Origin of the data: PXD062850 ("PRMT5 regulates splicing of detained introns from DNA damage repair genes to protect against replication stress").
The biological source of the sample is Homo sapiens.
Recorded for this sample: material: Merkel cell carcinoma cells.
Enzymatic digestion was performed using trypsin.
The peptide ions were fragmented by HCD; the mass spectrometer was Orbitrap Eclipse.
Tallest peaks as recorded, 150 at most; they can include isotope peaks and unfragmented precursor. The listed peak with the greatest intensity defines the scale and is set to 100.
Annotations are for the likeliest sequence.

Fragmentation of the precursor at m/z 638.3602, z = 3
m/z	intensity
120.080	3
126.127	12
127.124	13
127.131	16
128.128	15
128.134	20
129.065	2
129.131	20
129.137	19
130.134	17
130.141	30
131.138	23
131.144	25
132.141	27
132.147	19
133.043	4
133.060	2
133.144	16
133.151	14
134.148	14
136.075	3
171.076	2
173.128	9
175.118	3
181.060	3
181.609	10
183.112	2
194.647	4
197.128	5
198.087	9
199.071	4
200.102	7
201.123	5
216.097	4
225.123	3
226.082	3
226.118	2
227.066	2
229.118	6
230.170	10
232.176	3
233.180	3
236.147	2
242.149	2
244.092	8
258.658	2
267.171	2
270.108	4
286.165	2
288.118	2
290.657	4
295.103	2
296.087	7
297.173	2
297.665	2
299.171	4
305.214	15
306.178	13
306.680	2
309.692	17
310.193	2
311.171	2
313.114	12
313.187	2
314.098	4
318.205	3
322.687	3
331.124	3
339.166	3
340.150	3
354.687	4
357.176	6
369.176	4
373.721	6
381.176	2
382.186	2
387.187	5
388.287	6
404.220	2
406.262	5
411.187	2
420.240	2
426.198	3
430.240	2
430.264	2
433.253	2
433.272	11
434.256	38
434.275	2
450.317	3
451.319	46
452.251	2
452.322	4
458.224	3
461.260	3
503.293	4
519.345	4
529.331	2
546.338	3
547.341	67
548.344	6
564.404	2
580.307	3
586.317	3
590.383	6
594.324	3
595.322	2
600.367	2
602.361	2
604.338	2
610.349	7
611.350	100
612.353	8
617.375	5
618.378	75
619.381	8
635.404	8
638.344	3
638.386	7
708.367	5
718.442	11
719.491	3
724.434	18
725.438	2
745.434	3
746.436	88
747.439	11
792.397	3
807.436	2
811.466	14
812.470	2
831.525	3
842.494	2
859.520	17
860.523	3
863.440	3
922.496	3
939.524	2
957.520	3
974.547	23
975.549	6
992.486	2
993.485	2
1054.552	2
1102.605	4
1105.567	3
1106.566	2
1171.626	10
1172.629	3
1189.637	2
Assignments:
m/z 126.127: reporter
m/z 127.124: reporter
m/z 127.131: reporter
m/z 128.128: reporter
m/z 128.134: reporter
m/z 129.131: reporter
m/z 129.137: reporter
m/z 130.134: reporter
m/z 130.141: reporter
m/z 131.138: reporter
m/z 131.144: reporter
m/z 132.141: reporter
m/z 132.147: reporter
m/z 133.043: Imm-C(cam)
m/z 133.144: reporter
m/z 133.151: reporter
m/z 134.148: reporter
m/z 173.128: SI-CO internal
m/z 183.112: SI-H2O internal
m/z 198.087: QS-H2O internal
m/z 200.102: AQ internal
m/z 201.123: SI internal
m/z 216.097: QS internal
m/z 229.118: LD internal
m/z 242.149: QL internal
m/z 244.092: DQ internal
m/z 297.665: y2-NH3²⁺
m/z 305.214: tag ion
m/z 306.178: y2²⁺
m/z 306.680: y2²⁺+i
m/z 313.114: DQS-H2O internal
m/z 313.187: LAQ internal
m/z 331.124: DQS internal
m/z 357.176: QLD internal
m/z 406.262: a1
m/z 434.256: b1
m/z 451.319: y1
m/z 452.322: y1+i
m/z 461.260: y5-H2O²⁺
m/z 519.345: a2
m/z 529.331: b2-H2O
m/z 547.341: b2
m/z 548.344: b2+i
m/z 590.383: a3
m/z 594.324: y2-NH3
m/z 600.367: b3-H2O
m/z 611.350: y2
m/z 612.353: y2+i
m/z 618.378: b3
m/z 619.381: b3+i
m/z 718.442: a4
m/z 724.434: y3
m/z 725.438: y3+i
m/z 746.436: b4
m/z 747.439: b4+i
m/z 811.466: y4
m/z 812.470: y4+i
m/z 831.525: a5
m/z 842.494: b5-NH3
m/z 859.520: b5
m/z 860.523: b5+i
m/z 922.496: y5-NH3
m/z 939.524: y5
m/z 957.520: b6-NH3
m/z 974.547: b6
m/z 975.549: b6+i
m/z 1054.552: y6
m/z 1102.605: b7
m/z 1171.626: b8-H2O
m/z 1172.629: b8-H2O+i
m/z 1189.637: b8
Putative peptide: [TMTpro]-ELAQLDQSIC[Carbamidomethyl]K[TMTpro]
Reliability: very strong
Modified residues: a TMTpro tag on the N-terminus, carbamidomethylation on C10 and a TMTpro tag on K11
Calculated monoisotopic mass: 1912.0585 Da
Source protein: Divergent protein kinase domain 2A (DIPK2A, Q8NDZ4)
Species: Homo sapiens
Residues the ladder does not order: none